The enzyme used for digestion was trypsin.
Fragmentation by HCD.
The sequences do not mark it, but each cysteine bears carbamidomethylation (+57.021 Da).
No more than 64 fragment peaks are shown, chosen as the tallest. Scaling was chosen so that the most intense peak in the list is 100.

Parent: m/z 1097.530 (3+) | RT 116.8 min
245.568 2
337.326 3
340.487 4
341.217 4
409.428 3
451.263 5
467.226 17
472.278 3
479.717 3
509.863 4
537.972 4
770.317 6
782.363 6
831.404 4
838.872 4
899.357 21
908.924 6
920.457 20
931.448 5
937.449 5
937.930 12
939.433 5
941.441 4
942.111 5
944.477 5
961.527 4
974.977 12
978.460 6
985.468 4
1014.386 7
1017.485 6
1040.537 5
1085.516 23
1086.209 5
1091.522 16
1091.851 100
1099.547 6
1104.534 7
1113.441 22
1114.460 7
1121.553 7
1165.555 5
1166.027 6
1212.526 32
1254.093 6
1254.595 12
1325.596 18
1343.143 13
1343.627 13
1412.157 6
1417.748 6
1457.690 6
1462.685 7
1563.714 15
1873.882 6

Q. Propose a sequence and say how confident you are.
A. QIVQHGGQLCPAQGPGVTHIVVDEGMDYER (0.99)

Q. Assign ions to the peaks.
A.
- b3, 341.22
- b4-H2O, 451.26
- y3, 467.23
- y6, 770.32
- y13^2+, 782.36
- b8-NH3, 831.40
- y7, 899.36
- y16^2+, 908.92
- y17^2+, 937.45
- b9, 961.53
- b19-NH3^2+, 974.98
- y8, 1014.39
- y20^2+, 1085.52
- precursor-H2O^3+, 1091.52
- precursor-NH3^3+, 1091.85
- b10-NH3, 1104.53
- y9, 1113.44
- b10, 1121.55
- y10, 1212.53
- y11, 1325.60
- y25^2+, 1343.14
- b14-NH3, 1457.69
- y12, 1462.69
- y13, 1563.71
- y17, 1873.88